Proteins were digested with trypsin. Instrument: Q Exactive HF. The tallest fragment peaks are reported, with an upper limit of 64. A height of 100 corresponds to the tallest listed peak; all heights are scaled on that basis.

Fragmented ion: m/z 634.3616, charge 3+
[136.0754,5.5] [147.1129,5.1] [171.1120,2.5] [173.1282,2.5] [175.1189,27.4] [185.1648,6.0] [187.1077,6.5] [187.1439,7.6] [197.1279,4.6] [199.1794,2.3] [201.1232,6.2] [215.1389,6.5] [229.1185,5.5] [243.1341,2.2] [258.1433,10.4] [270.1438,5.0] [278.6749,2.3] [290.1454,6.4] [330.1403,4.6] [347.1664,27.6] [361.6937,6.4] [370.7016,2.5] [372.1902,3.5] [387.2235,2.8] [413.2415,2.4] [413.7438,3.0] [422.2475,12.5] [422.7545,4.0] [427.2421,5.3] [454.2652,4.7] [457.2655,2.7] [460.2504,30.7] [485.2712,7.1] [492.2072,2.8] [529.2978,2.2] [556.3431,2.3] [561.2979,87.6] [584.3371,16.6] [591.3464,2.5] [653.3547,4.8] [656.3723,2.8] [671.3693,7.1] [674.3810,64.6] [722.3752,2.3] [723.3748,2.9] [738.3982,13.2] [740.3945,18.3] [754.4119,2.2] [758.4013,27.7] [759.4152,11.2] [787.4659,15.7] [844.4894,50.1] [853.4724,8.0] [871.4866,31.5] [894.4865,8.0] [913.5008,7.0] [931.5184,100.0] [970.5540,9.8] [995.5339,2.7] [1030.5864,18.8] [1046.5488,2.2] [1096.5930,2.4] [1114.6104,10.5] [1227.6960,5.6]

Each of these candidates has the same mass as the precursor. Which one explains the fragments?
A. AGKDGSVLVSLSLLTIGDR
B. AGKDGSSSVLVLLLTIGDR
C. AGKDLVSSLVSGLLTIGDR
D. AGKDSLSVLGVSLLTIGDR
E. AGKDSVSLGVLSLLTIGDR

Answer: C

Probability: 0.99
Interpreted peaks: 175.12 y1, 290.15 y2, 347.17 y3, 460.25 y4, 561.30 y5, 674.38 y6, 787.47 y7, 844.49 y8, 931.52 y9, 1030.59 y10, 372.19 b4, 485.27 b5, 584.34 b6, 671.37 b7, 758.40 b8, 871.49 b9, 970.55 b10, 529.30 b11²⁺, 1114.61 b12, 1227.70 b13, 330.14 y3-NH3, 656.37 y6-H2O, 413.74 y8-H2O²⁺, 913.50 y9-H2O, 653.35 b7-H2O, 740.39 b8-H2O, 370.70 b8-H2O²⁺, 853.47 b9-H2O, 427.24 b9-H2O²⁺, 1096.59 b12-H2O, 556.34 a6, 171.11 int(GL), 173.13 int(SL-CO), 187.11 int(VS), 187.14 int(LT-CO), 197.13 int(LT-H2O), 201.12 int(SL), 215.14 int(LT), 229.12 int(DL), 258.14 int(SGL), 387.22 int(LVSS)
Likely co-fragmented peptide: AGAEYVVESTGVFTTIEK [z=3] - 147.11 y1, 492.21 b5, 738.40 y6, 894.49 y8, 995.53 y9